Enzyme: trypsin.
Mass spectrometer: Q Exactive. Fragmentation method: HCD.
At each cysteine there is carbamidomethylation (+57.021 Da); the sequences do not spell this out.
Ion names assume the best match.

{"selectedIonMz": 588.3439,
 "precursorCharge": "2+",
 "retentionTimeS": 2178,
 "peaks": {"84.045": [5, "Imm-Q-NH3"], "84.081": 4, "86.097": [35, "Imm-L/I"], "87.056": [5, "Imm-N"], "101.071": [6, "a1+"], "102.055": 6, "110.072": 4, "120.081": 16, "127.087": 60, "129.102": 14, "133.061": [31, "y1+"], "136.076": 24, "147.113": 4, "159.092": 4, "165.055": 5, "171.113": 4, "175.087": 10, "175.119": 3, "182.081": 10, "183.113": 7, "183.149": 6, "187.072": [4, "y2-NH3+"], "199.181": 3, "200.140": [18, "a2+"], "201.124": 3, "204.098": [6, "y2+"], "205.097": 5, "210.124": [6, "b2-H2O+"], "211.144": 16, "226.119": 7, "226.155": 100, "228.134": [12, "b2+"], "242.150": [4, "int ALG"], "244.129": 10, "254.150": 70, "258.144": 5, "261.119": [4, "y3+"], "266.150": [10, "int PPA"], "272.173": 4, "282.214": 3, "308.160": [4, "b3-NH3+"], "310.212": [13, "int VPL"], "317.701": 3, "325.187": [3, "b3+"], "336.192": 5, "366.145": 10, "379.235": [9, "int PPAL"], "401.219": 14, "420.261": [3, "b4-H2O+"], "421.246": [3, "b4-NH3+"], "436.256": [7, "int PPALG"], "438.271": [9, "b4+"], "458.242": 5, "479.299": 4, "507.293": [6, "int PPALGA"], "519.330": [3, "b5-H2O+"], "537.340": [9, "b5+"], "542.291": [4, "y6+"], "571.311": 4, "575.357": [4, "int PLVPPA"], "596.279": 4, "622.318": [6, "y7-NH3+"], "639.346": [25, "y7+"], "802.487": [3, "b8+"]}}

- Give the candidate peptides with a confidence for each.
  QVPLVPPALGAN [confident, 99%]

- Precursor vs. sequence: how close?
  Calc. m/z 588.3428, error +1.9 ppm.

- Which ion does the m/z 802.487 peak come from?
  m/z 802.487 is labelled b8+, which refers to the first 8 residues (QVPLVPPA), charge 1+.

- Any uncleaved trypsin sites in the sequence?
  It has none.

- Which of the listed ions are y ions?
  y1, y2, y3, y6 and y7.